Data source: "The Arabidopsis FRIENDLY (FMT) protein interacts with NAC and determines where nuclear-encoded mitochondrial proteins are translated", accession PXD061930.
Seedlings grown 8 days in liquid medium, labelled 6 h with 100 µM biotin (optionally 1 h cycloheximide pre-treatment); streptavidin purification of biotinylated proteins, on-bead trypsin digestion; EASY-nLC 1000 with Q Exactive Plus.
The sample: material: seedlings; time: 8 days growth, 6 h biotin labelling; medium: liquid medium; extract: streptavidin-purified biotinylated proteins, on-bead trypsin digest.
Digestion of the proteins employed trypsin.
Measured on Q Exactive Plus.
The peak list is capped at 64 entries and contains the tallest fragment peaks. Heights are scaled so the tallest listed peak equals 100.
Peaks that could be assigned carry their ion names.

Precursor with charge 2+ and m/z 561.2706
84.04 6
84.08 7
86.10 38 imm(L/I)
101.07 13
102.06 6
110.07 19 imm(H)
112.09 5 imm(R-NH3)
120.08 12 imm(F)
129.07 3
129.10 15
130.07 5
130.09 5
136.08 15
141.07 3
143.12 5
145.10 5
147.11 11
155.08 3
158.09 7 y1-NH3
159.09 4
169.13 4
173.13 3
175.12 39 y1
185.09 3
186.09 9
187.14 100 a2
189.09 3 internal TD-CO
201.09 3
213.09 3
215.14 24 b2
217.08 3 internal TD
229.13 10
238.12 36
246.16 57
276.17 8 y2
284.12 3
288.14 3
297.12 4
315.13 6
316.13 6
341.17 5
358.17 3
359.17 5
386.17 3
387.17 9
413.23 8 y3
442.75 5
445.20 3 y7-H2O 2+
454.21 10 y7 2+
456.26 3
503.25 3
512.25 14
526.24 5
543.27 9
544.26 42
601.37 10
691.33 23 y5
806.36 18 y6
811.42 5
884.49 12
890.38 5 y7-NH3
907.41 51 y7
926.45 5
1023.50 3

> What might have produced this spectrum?
TLTDFMHTR (0.90)

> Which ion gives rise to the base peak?
m/z 187.14 is due to a2, that is, the first 2 residues (TL), charge 1+, minus CO.

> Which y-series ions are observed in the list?
y1, y2, y3, y5, y6 and y7.